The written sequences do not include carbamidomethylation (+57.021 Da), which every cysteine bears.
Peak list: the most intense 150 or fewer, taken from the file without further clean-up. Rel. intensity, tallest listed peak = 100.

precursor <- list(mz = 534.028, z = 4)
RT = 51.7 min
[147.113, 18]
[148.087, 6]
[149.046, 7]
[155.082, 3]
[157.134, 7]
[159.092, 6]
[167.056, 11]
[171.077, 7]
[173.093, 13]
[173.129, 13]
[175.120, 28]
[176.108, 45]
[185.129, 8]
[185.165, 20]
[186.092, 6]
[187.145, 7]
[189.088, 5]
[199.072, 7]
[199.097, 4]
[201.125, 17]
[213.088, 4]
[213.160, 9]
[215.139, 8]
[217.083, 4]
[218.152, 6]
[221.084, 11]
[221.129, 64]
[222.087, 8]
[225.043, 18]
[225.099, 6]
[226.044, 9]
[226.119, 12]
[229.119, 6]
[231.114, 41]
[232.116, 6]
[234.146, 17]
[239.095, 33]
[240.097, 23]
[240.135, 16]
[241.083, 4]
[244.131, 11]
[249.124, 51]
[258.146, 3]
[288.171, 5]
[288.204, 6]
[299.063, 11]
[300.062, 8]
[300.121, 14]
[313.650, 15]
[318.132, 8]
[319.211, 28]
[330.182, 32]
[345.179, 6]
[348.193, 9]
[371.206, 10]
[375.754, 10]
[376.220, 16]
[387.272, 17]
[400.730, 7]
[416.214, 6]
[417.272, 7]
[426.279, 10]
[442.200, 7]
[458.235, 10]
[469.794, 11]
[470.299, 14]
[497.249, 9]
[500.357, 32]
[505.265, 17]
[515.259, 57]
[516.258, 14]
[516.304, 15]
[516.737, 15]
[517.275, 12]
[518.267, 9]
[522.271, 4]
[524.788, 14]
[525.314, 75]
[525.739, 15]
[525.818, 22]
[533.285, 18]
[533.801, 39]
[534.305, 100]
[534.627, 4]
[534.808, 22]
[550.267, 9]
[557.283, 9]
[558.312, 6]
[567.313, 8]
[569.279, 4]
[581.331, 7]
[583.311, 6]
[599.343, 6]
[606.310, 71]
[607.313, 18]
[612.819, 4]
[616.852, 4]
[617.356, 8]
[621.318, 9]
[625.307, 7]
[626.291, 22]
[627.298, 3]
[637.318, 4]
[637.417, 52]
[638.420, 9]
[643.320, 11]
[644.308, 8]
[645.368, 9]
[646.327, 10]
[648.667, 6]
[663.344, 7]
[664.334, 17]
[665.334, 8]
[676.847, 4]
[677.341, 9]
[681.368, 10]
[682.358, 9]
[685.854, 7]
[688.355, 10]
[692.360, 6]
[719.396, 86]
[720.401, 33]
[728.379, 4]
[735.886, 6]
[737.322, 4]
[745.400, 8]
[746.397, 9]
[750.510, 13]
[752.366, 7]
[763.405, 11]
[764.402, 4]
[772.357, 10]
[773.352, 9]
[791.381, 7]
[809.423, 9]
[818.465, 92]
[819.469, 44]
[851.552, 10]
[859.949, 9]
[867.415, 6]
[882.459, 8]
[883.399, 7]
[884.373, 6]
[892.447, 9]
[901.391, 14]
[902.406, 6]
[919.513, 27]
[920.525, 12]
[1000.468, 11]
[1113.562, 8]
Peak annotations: 147.113 (y1) | 234.146 (y2) | 371.206 (y3) | 458.235 (y4) | 515.259 (y5) | 643.320 (y6) | 772.357 (y7) | 901.391 (y8) | 1000.468 (y9) | 1113.562 (y10) | 557.283 (y10++) | 621.318 (y11++) | 685.854 (y12++) | 173.093 (b2) | 416.214 (b4) | 664.334 (b6) | 763.405 (b7) | 892.447 (b8) | 567.313 (b10++) | 616.852 (b11++) | 681.368 (b12++) | 497.249 (y5-H2O) | 249.124 (y5-H2O++) | 625.307 (y6-H2O) | 626.291 (y6-NH3) | 313.650 (y6-NH3++) | 883.399 (y8-H2O) | 884.373 (y8-NH3) | 442.200 (y8-H2O++) | 612.819 (y11-NH3++) | 676.847 (y12-H2O++) | 677.341 (y12-NH3++) | 155.082 (b2-H2O) | 646.327 (b6-H2O) | 745.400 (b7-H2O) | 558.312 (b10-H2O++) | 330.182 (internal TFV-H2O) | 345.179 (internal TDK) | 348.193 (internal TFV) | 470.299 (internal VEKL) | 516.258 (y5 M+1) | 627.298 (y6-NH3 M+1) | 665.334 (b6 M+1) | 764.402 (b7 M+1)
Suggested sequence: ATDKTFVEKLVQ[Deamidated]EQGSHSK
Posterior probability: 0.99
Elemental formula: C92H149N25O33; Matched intensity: 23%; Order taken from the database: A1-T2, D3-K4, T5-F6

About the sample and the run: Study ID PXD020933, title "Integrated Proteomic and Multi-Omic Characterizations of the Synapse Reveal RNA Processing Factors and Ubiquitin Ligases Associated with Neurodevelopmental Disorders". The study's record names Homo sapiens and Mus musculus. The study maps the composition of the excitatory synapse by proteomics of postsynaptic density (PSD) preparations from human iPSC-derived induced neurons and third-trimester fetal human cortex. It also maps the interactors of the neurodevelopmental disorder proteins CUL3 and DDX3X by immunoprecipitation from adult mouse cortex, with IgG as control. The sample: material: cortex; genotype: wild type; treatment: immunoprecipitation with anti-CUL3; time: adult; extract: immunoprecipitate. Proteolytic enzyme: trypsin. Instrument: Q Exactive (fragmentation by HCD).